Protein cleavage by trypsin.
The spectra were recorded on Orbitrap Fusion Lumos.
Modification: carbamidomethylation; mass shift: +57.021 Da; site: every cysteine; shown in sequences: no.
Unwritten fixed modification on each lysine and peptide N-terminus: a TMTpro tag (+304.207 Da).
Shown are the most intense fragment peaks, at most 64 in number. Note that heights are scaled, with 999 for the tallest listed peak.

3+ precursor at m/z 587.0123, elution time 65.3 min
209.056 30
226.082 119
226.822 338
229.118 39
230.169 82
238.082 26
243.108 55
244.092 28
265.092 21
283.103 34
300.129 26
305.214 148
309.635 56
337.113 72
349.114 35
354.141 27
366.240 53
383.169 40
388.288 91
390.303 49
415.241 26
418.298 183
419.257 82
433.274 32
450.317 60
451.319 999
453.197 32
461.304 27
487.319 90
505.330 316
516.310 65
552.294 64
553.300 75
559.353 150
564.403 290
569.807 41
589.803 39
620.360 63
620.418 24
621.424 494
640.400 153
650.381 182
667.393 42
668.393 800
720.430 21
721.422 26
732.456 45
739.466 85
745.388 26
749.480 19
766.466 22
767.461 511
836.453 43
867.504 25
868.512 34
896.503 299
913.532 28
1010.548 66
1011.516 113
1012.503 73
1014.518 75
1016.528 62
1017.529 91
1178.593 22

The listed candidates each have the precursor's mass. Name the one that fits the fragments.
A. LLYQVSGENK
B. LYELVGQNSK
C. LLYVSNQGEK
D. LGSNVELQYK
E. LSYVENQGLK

Best fit: E
Totals of matched b and y ions: 2 for A, 2 for B, 2 for C, 2 for D and 10 for E.

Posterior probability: 0.99
Peak identities:
226.082  EN-H2O internal
229.118  VE internal
243.108  NQ internal
244.092  EN internal
300.129  NQG internal
305.214  tag ion
390.303  a1
418.298  b1
451.319  y1
487.319  b2-H2O
505.330  b2
564.403  y2
621.424  y3
640.400  a3
650.381  b3-H2O
668.393  b3
732.456  y4-NH3
739.466  a4
749.480  y4
767.461  b4
868.512  a5
896.503  b5
1010.548  b6
1178.593  b8-NH3